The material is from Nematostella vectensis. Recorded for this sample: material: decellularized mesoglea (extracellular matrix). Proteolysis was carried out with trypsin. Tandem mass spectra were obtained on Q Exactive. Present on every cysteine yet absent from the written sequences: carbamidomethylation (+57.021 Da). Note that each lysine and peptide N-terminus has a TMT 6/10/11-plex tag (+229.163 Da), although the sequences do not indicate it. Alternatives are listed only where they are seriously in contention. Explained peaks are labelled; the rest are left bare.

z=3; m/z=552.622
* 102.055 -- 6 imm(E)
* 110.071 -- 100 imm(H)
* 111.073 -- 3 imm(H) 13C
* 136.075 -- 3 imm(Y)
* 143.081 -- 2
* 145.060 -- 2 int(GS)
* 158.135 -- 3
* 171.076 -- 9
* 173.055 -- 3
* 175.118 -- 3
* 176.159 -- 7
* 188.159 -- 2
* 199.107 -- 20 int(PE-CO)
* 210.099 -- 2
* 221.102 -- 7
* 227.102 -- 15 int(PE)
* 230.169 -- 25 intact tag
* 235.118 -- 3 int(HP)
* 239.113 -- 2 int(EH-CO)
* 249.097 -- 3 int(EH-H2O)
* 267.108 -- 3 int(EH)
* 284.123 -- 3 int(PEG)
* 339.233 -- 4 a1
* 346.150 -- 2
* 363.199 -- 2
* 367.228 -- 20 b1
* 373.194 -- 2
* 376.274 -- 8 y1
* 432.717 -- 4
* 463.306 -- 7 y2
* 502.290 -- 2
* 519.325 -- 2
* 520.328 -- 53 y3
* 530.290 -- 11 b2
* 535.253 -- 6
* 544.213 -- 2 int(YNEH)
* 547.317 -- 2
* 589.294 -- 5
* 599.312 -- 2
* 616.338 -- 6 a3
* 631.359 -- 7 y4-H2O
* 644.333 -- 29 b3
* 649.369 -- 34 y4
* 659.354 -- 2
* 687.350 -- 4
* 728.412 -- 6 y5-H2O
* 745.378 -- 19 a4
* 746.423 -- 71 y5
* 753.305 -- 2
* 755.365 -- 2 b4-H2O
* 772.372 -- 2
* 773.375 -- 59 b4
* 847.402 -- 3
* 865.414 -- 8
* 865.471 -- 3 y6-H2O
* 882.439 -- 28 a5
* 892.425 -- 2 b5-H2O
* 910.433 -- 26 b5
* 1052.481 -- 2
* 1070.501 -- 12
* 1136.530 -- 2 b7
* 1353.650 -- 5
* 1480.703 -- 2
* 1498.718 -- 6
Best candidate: HYNEHPEGSK
Estimated probability: 99%
Not ruled out: none
Modifications: only the fixed ones; Molecular formula: C67[13C]8H112N18[15N]2O22; Monoisotopic mass: 1654.8469 Da; Bonds covered: 9 of 9; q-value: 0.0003; Source protein: mRNA (guanine-N(7))-methyltransferase (NEMVEDRAFT_v1g12461, A7S6Z4); Residues: 6-15